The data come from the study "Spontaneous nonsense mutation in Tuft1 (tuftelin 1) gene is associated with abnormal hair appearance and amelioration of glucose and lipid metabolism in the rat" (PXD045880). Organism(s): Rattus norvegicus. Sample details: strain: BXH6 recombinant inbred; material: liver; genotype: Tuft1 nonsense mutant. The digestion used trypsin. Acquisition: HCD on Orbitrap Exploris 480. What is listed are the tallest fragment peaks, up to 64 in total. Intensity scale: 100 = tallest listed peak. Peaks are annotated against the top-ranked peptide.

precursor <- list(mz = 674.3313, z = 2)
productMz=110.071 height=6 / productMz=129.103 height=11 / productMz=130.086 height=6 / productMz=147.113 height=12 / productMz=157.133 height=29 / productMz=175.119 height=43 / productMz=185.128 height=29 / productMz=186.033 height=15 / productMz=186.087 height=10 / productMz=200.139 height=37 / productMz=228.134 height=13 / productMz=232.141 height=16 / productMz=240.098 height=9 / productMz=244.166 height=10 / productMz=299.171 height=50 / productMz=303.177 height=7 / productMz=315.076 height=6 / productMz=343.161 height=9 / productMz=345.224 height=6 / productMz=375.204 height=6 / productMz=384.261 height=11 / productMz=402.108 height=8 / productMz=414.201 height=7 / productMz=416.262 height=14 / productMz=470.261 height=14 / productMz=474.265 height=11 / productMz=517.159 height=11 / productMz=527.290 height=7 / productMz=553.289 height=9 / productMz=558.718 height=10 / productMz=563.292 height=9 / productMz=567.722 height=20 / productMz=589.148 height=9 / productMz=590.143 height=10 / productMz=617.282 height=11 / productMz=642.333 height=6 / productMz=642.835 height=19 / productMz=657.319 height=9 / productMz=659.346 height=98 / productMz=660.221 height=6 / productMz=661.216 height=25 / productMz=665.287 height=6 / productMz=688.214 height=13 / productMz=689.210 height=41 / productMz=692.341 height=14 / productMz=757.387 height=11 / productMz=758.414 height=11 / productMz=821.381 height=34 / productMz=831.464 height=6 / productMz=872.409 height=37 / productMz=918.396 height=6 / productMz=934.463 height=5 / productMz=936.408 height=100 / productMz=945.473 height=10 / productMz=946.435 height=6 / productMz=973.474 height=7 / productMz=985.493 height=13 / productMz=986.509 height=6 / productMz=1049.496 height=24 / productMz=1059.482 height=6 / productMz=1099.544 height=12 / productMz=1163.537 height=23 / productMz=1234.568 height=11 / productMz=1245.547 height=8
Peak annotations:
ion	m/z
y1	175.119
y2	303.177
y3	416.262
y4	563.292
y5	692.341
y6	821.381
y7	936.408
y8	1049.496
y9	1163.537
y10	1234.568
b2	185.128
b3	299.171
y6-CH4SO	757.387
y7-CH4SO	872.409
y7-H2O	918.396
y8-CH4SO	985.493
y9-CH4SO	1099.544
a2	157.133
p-CH4SO++	642.333
internal NID	343.161
internal ANID	414.201
Suggested sequence: LANIDEEM[+15.9949]LQR (99%)
Calculated mass: 1346.6500 Da; Cleavages seen: 10 of 10; Taxon: Rattus norvegicus; Neutral mass: 1346.648 Da; Residues the ladder does not order: none